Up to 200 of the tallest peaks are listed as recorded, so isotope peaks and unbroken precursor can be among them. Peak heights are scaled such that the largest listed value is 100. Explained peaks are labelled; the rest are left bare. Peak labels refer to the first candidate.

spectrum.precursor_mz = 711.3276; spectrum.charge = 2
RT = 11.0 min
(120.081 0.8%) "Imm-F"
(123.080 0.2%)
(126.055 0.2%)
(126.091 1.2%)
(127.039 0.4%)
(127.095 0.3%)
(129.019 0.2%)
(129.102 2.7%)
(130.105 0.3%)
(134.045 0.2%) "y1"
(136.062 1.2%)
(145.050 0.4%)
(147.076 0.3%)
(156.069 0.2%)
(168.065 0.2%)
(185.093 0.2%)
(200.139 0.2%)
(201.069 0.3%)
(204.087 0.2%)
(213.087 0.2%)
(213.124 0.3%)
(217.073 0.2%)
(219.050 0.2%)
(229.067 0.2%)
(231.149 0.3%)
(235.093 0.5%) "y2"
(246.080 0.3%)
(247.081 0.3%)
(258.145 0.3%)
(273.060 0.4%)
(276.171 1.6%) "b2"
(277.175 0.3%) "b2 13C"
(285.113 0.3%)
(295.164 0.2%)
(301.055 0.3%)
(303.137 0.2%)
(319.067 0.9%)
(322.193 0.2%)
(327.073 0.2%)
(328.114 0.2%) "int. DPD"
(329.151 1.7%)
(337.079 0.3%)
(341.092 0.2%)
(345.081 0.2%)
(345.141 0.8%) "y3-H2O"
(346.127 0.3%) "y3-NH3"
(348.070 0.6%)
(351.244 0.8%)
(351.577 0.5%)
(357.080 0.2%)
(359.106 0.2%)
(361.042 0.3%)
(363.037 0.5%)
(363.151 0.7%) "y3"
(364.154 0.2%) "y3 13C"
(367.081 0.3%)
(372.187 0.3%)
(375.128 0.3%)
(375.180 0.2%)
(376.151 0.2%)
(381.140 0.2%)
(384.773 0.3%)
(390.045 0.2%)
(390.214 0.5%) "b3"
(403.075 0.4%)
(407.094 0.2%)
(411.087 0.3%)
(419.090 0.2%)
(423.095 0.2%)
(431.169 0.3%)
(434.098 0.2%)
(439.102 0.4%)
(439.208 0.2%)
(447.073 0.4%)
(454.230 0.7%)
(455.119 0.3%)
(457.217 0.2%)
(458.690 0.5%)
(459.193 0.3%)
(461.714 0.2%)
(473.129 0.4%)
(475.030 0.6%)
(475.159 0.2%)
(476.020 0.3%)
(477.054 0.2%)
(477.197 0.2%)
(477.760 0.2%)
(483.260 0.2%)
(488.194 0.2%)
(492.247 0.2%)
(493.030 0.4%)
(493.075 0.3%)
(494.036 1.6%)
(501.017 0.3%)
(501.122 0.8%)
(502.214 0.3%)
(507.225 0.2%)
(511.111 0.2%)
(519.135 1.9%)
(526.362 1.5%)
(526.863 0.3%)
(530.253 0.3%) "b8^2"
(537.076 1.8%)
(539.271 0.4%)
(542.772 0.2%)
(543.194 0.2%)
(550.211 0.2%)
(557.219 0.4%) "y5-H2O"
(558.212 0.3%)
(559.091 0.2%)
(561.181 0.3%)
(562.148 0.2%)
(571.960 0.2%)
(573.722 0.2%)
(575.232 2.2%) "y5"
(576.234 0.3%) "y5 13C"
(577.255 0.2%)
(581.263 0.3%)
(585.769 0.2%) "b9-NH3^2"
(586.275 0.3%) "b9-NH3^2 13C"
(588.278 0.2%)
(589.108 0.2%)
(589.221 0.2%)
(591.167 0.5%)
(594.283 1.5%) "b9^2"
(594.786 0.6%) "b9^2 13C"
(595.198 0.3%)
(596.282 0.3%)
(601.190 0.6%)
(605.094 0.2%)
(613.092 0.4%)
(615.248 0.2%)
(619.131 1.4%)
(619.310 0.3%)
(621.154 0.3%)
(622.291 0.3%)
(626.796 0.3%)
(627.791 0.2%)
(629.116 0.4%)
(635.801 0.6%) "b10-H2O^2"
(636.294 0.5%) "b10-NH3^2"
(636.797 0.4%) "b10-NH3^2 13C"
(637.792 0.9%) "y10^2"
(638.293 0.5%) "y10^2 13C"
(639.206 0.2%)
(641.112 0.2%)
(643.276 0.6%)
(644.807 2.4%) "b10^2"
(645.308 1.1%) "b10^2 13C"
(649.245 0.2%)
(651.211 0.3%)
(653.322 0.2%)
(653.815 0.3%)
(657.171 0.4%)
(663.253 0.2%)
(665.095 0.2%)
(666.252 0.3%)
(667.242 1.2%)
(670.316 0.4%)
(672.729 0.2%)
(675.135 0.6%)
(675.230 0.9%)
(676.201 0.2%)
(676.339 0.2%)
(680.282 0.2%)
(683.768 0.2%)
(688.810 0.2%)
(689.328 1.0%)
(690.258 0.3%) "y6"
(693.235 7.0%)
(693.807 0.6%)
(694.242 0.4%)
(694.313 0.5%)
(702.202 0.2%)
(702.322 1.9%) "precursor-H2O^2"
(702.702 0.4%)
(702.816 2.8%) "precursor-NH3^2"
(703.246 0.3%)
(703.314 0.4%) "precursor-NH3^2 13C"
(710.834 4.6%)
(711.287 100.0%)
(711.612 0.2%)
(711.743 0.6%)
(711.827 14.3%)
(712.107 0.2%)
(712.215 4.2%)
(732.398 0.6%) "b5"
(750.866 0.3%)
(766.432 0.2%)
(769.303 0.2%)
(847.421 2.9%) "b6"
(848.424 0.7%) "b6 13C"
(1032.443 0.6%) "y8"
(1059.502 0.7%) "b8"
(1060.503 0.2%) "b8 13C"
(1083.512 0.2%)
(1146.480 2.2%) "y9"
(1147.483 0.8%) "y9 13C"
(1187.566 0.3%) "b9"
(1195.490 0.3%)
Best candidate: FKNWRDPDQTD (confident)
Matched intensity: 15%
Backbone bonds with an ion: 8 of 10
Precursor neutral mass: 1420.641 Da
Stretches of unproven order: W4-R5, P7-D8

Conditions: The sample was sourced from Homo sapiens. Recorded for this sample: strain: A375; material: melanoma cells; extract: MHC class I immunopeptides (mild acid elution); method: Orbitrap Astral, data dependent acquisition. Measurement was carried out with no protease digestion. Peptides were fragmented with HCD.